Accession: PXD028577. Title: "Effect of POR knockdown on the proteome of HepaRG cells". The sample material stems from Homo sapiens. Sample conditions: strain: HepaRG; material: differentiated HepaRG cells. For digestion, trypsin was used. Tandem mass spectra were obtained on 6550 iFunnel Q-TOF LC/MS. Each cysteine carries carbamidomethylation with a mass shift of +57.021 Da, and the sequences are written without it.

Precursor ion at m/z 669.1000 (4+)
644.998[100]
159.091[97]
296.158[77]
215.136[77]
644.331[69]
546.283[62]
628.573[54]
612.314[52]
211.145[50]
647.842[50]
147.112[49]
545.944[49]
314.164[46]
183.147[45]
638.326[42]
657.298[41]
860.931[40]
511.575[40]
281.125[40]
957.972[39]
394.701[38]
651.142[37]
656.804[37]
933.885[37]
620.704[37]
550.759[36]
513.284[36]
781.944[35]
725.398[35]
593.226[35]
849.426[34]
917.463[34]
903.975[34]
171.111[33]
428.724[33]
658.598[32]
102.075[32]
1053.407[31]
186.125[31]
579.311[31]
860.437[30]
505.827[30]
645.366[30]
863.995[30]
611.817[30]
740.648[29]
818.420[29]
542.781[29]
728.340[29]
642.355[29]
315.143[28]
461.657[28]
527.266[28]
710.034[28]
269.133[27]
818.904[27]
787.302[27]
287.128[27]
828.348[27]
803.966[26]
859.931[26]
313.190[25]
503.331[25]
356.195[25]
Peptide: AGWTIITPPTPIIPDDHPLWMSSK (prob. 90%)
Modified residues: none; Intensity explained: 29%; From protein: Glycine amidinotransferase, mitochondrial (GATM, P50440)
Fragment matches:
644.998[100] unknown
159.091[97] imm(W)
296.158[77] internal TPP
215.136[77] unknown
644.331[69] y17(3+)
546.283[62] y14(3+) 13C
628.573[54] unknown
612.314[52] unknown
211.145[50] unknown
647.842[50] unknown
147.112[49] y1
545.944[49] y14(3+)
314.164[46] unknown
183.147[45] unknown
638.326[42] unknown
657.298[41] unknown
860.931[40] y15-NH3(2+) 13C
511.575[40] unknown
281.125[40] unknown
957.972[39] unknown
394.701[38] unknown
651.142[37] unknown
656.804[37] y11(2+)
933.885[37] unknown
620.704[37] unknown
550.759[36] y9(2+)
513.284[36] unknown
781.944[35] unknown
725.398[35] b7-H2O
593.226[35] unknown
849.426[34] unknown
917.463[34] y16(2+)
903.975[34] unknown
171.111[33] unknown
428.724[33] unknown
658.598[32] unknown
102.075[32] unknown
1053.407[31] unknown
186.125[31] unknown
579.311[31] unknown
860.437[30] y15-NH3(2+)
505.827[30] unknown
645.366[30] unknown
863.995[30] unknown
611.817[30] unknown
740.648[29] unknown
818.420[29] y14(2+)
542.781[29] unknown
728.340[29] unknown
642.355[29] b6
315.143[28] b3
461.657[28] unknown
527.266[28] unknown
710.034[28] unknown
269.133[27] unknown
818.904[27] unknown
787.302[27] unknown
287.128[27] unknown
828.348[27] unknown
803.966[26] unknown
859.931[26] y15-H2O(2+)
313.190[25] unknown
503.331[25] unknown
356.195[25] unknown